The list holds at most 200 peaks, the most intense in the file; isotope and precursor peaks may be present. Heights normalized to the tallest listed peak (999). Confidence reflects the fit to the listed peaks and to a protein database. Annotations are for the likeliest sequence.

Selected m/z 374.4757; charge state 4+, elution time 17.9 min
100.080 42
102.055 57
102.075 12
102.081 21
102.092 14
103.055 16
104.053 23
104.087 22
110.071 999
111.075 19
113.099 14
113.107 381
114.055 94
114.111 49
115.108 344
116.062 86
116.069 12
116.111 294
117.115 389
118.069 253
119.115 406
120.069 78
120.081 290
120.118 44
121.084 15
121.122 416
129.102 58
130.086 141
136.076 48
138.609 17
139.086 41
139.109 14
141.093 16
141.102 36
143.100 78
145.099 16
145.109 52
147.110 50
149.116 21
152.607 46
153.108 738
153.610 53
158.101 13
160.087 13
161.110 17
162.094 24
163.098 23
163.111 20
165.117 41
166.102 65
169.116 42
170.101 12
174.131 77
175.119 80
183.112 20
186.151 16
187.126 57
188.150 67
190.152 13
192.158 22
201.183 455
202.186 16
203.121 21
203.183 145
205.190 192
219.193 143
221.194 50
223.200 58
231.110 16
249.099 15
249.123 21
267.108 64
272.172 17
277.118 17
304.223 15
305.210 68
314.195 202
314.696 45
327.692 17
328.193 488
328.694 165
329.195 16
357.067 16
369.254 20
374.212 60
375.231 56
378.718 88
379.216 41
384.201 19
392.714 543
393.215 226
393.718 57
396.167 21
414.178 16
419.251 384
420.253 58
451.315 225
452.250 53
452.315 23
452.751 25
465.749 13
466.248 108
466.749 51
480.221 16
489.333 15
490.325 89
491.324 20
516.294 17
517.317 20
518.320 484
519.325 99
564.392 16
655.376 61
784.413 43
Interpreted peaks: 451.315 is y1; 564.392 is y2; 419.251 is b1; 518.320 is b2; 655.376 is b3; 328.193 is b3++; 784.413 is b4; 392.714 is b4++; 466.248 is b5++; 384.201 is b4-NH3++; 490.325 is a2; 249.123 is int(EF-CO); 267.108 is int(HE); 277.118 is int(EF); 102.055 is E immonium; 110.071 is H immonium; 305.210 is whole tag; 113.107 is reporter ion; 114.111 is reporter ion; 115.108 is reporter ion; 116.111 is reporter ion; 117.115 is reporter ion; 119.115 is reporter ion; 120.118 is reporter ion; 121.122 is reporter ion; 111.075 is H immonium 13C; 328.694 is b3++ 13C; 329.195 is b3++ 13C2; 393.215 is b4++ 13C; 393.718 is b4++ 13C2; 420.253 is b1 13C; 452.315 is y1 13C; 466.749 is b5++ 13C; 491.324 is a2 13C; 519.325 is b2 13C
Proposed sequence: (itraq8)-NVHEFLK(itraq8) (98%)
Calculated mass: 1493.8816 Da | Precursor error: -5.3 ppm | Protein match: Carnitine O-palmitoyltransferase 2, mitochondrial (A0A192ABE1) | Location: 643-649 | Organism: Ctenopharyngodon idella | Measured neutral mass: 1493.874 Da | Order not fixed by the main ion series: none

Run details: Proteins were proteolysed with trypsin. Spectrometer: Q Exactive.